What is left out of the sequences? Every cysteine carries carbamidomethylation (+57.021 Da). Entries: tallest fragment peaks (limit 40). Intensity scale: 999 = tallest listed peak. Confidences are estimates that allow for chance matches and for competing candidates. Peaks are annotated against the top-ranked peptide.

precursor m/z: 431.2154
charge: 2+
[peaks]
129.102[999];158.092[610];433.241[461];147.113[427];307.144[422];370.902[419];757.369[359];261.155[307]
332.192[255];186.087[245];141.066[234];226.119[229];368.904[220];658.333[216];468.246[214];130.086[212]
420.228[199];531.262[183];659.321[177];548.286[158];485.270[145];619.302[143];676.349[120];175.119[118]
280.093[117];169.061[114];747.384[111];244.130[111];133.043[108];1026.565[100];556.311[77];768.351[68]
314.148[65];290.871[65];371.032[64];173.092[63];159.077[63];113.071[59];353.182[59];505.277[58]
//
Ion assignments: 147.113 = y1 +K; 307.144 = y2 +C; 420.228 = y3 +L; 548.286 = y4 +Q; 676.349 = y5 +Q; 747.384 = y6 +A; 186.087 = b2 +NA; 314.148 = b3 +Q; 129.102 = y1-18; 130.086 = y1-17; 531.262 = y4-17; 659.321 = y5-17; 169.061 = b2-17; 158.092 = a2; 133.043 = immonium C(cam)
Top candidate: NAQQLCK
Confidence: 99%
Other contenders: none in contention
Modified residues: only the fixed ones | Theoretical neutral mass: 860.4174 Da | Intensity explained: 50% | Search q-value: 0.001 | Measured neutral mass: 860.416 Da | Residues whose order the peaks leave open: none

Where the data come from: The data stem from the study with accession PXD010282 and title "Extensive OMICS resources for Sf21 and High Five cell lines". The study's record names Spodoptera frugiperda and Trichoplusia ni. Conditions of this sample: strain: Sf21; material: cells; extract: tryptic peptides, high pH reversed-phase prefractionated; method: MaxQuant Andromeda peak list, HCD FTMS. Proteolysis was carried out with trypsin. These are deconvoluted peaks, so an ion of higher charge, the precursor included, can appear at its 1+ m/z.